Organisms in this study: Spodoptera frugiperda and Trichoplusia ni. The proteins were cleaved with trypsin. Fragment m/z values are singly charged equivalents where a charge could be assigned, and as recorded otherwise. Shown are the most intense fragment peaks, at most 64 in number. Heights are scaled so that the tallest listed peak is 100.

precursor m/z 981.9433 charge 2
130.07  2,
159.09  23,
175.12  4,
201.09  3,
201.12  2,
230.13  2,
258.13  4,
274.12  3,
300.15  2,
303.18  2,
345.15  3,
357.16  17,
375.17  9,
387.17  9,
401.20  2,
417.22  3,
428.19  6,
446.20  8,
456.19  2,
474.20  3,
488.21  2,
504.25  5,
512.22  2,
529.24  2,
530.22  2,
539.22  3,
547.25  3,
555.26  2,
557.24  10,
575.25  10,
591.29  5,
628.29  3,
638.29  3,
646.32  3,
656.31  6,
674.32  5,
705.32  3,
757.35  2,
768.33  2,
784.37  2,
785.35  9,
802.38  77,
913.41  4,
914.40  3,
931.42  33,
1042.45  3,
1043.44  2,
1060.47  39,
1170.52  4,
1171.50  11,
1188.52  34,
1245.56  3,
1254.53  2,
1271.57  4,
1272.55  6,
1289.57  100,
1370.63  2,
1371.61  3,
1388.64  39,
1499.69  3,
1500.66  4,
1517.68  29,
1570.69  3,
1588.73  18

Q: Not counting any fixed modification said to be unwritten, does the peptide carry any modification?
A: No, none to report.

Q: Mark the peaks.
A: 175.12 y1 +R, 303.18 y2 +Q, 417.22 y3 +N, 504.25 y4 +S, 591.29 y5 +S, 705.32 y6 +N, 802.38 y7 +P, 931.42 y8 +E, 1060.47 y9 +E, 1188.52 y10 +Q, 1289.57 y11 +T, 1388.64 y12 +V, 1517.68 y13 +E, 1588.73 y14 +A, 375.17 b3 +TSW, 446.20 b4 +A, 575.25 b5 +E, 674.32 b6 +V, 784.37 y7-H2O, 785.35 y7-NH3, 913.41 y8-H2O, 914.40 y8-NH3, 1042.45 y9-H2O, 1043.44 y9-NH3, 1170.52 y10-H2O, 1171.50 y10-NH3, 1271.57 y11-H2O, 1272.55 y11-NH3, 1370.63 y12-H2O, 1371.61 y12-NH3, 1500.66 y13-NH3, 357.16 b3-H2O, 428.19 b4-H2O, 557.24 b5-H2O, 656.31 b6-H2O, 757.35 b7-H2O, 547.25 a5, 646.32 a6, 201.09 AE internal, 201.12 VT internal, 274.12 SW internal, 300.15 AEV internal, 345.15 SWA internal, 387.17 WAE internal, 474.20 SWAE internal, 159.09 W immonium

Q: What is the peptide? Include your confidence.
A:
#1 TSWAEVTQEEPNSSNQR - 0.99

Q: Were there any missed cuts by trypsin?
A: None present.

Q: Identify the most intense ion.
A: Peak m/z 1289.57 -> y11: the last 11 residues (TQEEPNSSNQR), charge 1+.